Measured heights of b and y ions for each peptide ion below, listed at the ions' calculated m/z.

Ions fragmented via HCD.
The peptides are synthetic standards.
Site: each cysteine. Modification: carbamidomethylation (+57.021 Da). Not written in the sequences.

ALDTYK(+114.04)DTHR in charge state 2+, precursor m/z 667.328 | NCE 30
BEGIN PEAKS
175.12	28% y1+
185.13	38% b2+
300.16	31% b3+
312.18	19% y2+
385.70	4% y5++
401.20	22% b4+
413.23	39% y3+
467.23	23% y6++
517.75	62% y7++
528.25	52% y4+
575.27	100% y8++
631.81	45% y9++
770.39	69% y5+
806.40	8% b6+
933.45	69% y6+
1034.50	50% y7+
1149.53	94% y8+
1159.54	5% b9+
END PEAKS

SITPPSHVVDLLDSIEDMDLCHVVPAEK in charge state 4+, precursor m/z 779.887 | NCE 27
BEGIN PEAKS
147.11	6% y1+
201.12	49% b2+
276.16	3% y2+
302.17	27% b3+
347.19	2% y3+
444.25	55% y4+
470.24	2% y8++
526.78	4% y9++
543.31	10% y5+
552.60	2% y14+++
573.81	6% b11++
584.29	2% y10++
630.35	5% b12++
649.82	8% y11++
687.87	2% b13++
707.33	16% y12++
731.38	2% b14++
771.85	45% y13++
779.44	6% y7+
819.44	1% b8+
828.39	14% y14++
871.91	28% y15++
906.78	7% y24+++
918.50	3% b9+
929.42	47% y16++
939.13	55% y25+++
939.47	100% y8+
972.81	38% y26+++
985.96	11% y17++
1033.53	7% b10+
1042.51	4% y18++
1052.56	2% y9+
1100.02	3% y19++
1146.62	11% b11+
1149.55	6% y20++
1167.58	3% y10+
1238.08	6% b22++
1259.70	2% b12+
1298.62	2% y11+
1413.65	1% y12+
1542.69	2% y13+
END PEAKS

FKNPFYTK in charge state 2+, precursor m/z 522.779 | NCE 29
BEGIN PEAKS
147.11	12% y1+
248.16	10% y2+
276.17	1% b2+
390.21	17% b3+
411.22	13% y3+
449.25	6% y7++
558.29	5% y4+
634.33	3% b5+
655.34	100% y5+
797.40	3% b6+
897.48	5% y7+
END PEAKS

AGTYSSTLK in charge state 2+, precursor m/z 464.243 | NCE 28
BEGIN PEAKS
129.07	11% b2+
147.11	34% y1+
230.11	16% b3+
260.20	10% y2+
349.69	10% y6++
448.28	14% y4+
535.31	100% y5+
698.37	87% y6+
799.42	29% y7+
856.44	38% y8+
END PEAKS

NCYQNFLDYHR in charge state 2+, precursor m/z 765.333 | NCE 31
BEGIN PEAKS
175.12	66% y1+
275.08	100% b2+
312.18	27% y2+
438.14	35% b3+
475.24	85% y3+
566.20	12% b4+
590.27	55% y4+
703.35	60% y5+
850.42	59% y6+
964.46	96% y7+
1092.52	64% y8+
1255.59	63% y9+
END PEAKS

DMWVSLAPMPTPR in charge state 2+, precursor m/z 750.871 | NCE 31
BEGIN PEAKS
175.12	2% y1+
247.07	9% b2+
272.17	5% y2+
433.15	33% b3+
470.27	10% y4+
532.22	8% b4+
619.25	3% b5+
698.37	100% y6+
769.40	56% y7+
803.38	3% b7+
882.49	21% y8+
969.52	76% y9+
1068.59	30% y10+
1254.67	3% y11+
END PEAKS

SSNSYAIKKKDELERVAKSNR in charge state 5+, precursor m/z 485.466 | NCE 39
BEGIN PEAKS
175.07	25% b2+
175.12	88% y1+
277.50	2% y7+++
289.11	6% b3+
289.16	4% y2+
376.19	18% y3+
401.23	4% y10+++
415.75	17% y7++
480.27	14% y8++
482.27	5% y12+++
504.29	13% y4+
524.97	12% y13+++
536.81	39% y9++
554.31	6% b10++
567.66	40% y14+++
575.33	19% y5+
601.34	84% y10++
605.36	19% y15+++
629.04	40% y16+++
658.85	73% y11++
674.39	16% y6+
683.39	13% y17+++
712.40	16% y18+++
722.90	100% y12++
779.43	7% y20+++
786.94	88% y13++
830.50	4% y7+
850.99	43% y14++
907.53	9% y15++
943.05	6% y16++
END PEAKS

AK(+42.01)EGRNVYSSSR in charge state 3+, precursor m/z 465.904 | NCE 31
BEGIN PEAKS
175.12	4% y1+
242.15	13% b2+
262.15	1% y2+
349.18	5% y3+
349.68	4% b6++
436.22	26% y4+
484.75	1% y8++
513.26	28% y9++
577.78	100% y10++
599.28	20% y5+
662.83	24% y11++
698.36	10% b6+
797.43	6% b7+
812.39	3% y7+
END PEAKS

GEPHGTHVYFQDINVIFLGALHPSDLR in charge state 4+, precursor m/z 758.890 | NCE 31
BEGIN PEAKS
175.12	11% y1+
187.07	7% b2+
288.20	100% y2+
358.66	7% b7++
408.19	20% b8++
483.26	7% y9++
489.73	23% b9++
539.80	18% y10++
563.26	9% b10++
587.31	96% y5+
613.34	27% y11++
627.29	11% b11++
669.88	46% y12++
684.80	68% b12++
716.31	9% b7+
719.41	9% y13++
724.37	57% y6+
741.34	27% b13++
776.44	38% y14++
798.37	38% b14++
815.38	24% b8+
837.46	22% y7+
847.90	35% b15++
890.49	20% y16++
904.44	9% b16++
908.49	9% y8+
949.50	7% y25+++
954.52	9% y17++
965.52	72% y9+
978.44	23% b9+
1028.05	9% y18++
1078.60	34% y10+
1109.59	8% y19++
1225.67	42% y11+
1338.75	9% y12+
END PEAKS